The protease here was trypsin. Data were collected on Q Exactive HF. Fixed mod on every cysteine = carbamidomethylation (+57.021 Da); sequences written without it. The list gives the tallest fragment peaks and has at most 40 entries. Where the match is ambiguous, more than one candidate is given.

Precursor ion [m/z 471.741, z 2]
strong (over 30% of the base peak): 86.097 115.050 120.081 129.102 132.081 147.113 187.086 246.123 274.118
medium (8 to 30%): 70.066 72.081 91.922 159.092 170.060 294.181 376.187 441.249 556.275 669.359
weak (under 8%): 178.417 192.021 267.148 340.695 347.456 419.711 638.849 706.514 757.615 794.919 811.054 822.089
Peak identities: 147.11 y1 +K | 294.18 y2 +F | 441.25 y3 +F | 556.28 y4 +D | 669.36 y5 +L | 274.12 b2 +SW | 129.10 y1-H2O | 419.71 y6-NH3++ | 246.12 a2 | 376.19 internal LDF | 86.10 Imm-L/I | 120.08 Imm-F | 159.09 Imm-W
What it could be:
1. SWLDFFK, probability 99%
PTMs: none
Calculated mass: 941.4647 Da
Cleavages seen: 5 of 6
Precursor neutral mass: 941.467 Da
Order not fixed by the main ion series: S1-W2